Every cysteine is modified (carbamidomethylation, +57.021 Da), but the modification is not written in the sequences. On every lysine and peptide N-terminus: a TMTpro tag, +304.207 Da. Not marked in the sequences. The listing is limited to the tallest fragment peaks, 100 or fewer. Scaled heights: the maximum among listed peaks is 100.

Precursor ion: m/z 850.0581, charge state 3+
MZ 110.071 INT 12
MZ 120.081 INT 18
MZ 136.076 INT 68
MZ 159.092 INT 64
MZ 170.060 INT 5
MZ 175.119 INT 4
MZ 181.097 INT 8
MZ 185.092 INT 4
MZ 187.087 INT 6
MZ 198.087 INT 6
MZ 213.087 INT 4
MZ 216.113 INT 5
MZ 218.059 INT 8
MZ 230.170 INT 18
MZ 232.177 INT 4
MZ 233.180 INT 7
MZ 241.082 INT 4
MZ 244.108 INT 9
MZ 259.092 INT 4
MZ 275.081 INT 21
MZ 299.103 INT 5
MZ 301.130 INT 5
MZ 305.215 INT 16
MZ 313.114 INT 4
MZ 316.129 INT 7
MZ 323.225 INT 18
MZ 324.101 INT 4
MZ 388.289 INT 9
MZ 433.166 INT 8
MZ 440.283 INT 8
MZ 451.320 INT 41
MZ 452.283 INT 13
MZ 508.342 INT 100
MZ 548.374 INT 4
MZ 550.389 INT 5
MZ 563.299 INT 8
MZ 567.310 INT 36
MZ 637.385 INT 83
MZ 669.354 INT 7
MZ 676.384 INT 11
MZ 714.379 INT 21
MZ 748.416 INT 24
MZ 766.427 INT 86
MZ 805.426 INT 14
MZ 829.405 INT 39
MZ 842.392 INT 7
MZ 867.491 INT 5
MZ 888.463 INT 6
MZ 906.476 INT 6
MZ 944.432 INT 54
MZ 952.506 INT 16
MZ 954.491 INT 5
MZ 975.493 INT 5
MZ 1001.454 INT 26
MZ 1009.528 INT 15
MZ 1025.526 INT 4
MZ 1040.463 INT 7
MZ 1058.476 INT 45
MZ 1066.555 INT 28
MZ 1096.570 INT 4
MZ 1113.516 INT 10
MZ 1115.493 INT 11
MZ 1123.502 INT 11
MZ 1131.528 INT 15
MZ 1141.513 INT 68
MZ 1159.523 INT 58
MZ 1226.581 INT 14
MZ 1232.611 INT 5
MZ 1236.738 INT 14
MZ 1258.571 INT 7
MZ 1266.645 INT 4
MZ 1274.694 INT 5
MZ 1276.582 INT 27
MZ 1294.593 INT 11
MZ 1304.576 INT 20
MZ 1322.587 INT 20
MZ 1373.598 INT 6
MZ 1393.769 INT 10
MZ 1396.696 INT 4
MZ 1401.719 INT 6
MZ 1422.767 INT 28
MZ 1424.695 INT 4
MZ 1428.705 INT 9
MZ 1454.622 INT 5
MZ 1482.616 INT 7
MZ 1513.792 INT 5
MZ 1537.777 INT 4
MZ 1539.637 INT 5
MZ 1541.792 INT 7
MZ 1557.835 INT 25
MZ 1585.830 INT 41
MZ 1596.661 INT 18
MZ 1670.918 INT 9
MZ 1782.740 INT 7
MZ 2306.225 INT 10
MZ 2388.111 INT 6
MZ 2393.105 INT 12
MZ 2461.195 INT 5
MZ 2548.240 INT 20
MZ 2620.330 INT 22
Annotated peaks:
ion	m/z
y1+	451.320
y2+	508.342
y3+	637.385
y4+	766.427
y5+	952.506
y6+	1009.528
y7+	1066.555
y8+	1226.581
b1+	452.283
b2+	567.310
b3+	714.379
b4+	829.405
b5+	944.432
b6+	1001.454
b7+	1058.476
b8+	1159.523
b9+	1322.587
b10+	1482.616
b11+	1539.637
b12+	1596.661
b13+	1782.740
y4-H2O+	748.416
b7-H2O+	1040.463
b8-H2O+	1141.513
b9-H2O+	1304.576
a8+	1131.528
a9+	1294.593
a10+	1454.622
int GW-CO	216.113
int CG	218.059
int EE-H2O	241.082
int GW	244.108
int EE	259.092
int CGG	275.081
int GGW	301.130
int WE	316.129
int YC	324.101
immonium F	120.081
immonium Y	136.076
immonium W	159.092
tag ion	305.215
Peptide: FDFDDGGTYCGGWEEGK
Estimated confidence: 0.99
Also possible: none close
Modified residues: only the fixed ones; Calculated mass: 2547.1510 Da; Mass error: +0.6 ppm; Share of listed intensity explained: 67%; Cleavages seen: 16 of 16; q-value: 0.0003

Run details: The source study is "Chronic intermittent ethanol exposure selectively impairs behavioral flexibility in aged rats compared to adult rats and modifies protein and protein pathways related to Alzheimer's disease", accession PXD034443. Sampled organism(s): Rattus norvegicus. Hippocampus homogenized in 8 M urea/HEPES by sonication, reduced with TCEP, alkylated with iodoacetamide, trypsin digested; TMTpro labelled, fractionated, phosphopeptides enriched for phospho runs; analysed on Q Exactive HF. Experimental condition: material: hippocampus; time: young adult (8 weeks old at start); tmt mix: ethanol gavage and water gavage rats; fraction: 18. The protease here was trypsin. Which instrument? Q Exactive HF.